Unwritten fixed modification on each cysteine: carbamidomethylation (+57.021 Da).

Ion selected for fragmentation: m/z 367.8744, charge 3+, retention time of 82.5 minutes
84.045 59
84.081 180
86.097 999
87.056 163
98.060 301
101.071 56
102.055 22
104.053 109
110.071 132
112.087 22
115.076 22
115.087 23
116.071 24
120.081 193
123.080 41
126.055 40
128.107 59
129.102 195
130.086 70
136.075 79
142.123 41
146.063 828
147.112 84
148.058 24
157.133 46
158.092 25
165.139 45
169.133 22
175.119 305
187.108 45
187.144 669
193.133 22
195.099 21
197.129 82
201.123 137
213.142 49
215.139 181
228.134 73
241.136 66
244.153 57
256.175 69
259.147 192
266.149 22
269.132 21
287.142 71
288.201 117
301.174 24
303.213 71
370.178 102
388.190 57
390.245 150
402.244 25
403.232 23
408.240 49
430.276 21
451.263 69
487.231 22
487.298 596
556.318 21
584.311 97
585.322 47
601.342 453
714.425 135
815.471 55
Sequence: (+26.02)-M(+15.99)LTINPSKR
Conf.: 0.85
Other possibilities: n/a
Modifications: an acetaldehyde adduct on the N-terminus and oxidation on M1 | Monoisotopic mass: 1100.6012 Da | Explained intensity: 71% | Cleavages seen: 7 of 8 | Protein match: Calcium/calmodulin-dependent protein kinase type II subunit alpha (Camk2a, P11798) | Position in protein: 251-259 | Protein's organism: Mus musculus | Observed mass: 1100.601 Da
Peaks accounted for:
84.045 59 ?
84.081 180 imm. K-NH3
86.097 999 imm. L/I
87.056 163 imm. N
98.060 301 ?
101.071 56 ?
102.055 22 ?
104.053 109 imm. M
110.071 132 ?
112.087 22 imm. R-NH3
115.076 22 ?
115.087 23 ?
116.071 24 ?
120.081 193 ?
123.080 41 ?
126.055 40 ?
128.107 59 ?
129.102 195 ?
130.086 70 ?
136.075 79 ?
142.123 41 ?
146.063 828 a1+
147.112 84 ?
148.058 24 ?
157.133 46 ?
158.092 25 y1-NH3+
165.139 45 ?
169.133 22 ?
175.119 305 y1+
187.108 45 ?
187.144 669 internal-LT-CO
193.133 22 ?
195.099 21 ?
197.129 82 internal-LT-H2O
201.123 137 ?
213.142 49 ?
215.139 181 internal-LT
228.134 73 internal-IN
241.136 66 ?
244.153 57 y4++
256.175 69 ?
259.147 192 a2+
266.149 22 ?
269.132 21 b2-H2O+
287.142 71 b2+
288.201 117 ?
301.174 24 y5++
303.213 71 y2+
370.178 102 b3-H2O+
388.190 57 b3+
390.245 150 y3+
402.244 25 ?
403.232 23 ?
408.240 49 y7++
430.276 21 ?
451.263 69 ?
487.231 22 ?
487.298 596 y4+
556.318 21 ?
584.311 97 y5-NH3+
585.322 47 ?
601.342 453 y5+
714.425 135 y6+
815.471 55 y7+

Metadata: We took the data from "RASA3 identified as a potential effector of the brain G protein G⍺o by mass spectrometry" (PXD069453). Sample organism: Mus musculus. Conditions of this sample: material: whole brain lysate immunoprecipitate; treatment: control IgG IP; extract: gel plug in-gel tryptic digest. The peptides come from proteins digested with trypsin. Data were collected on Q Exactive Plus.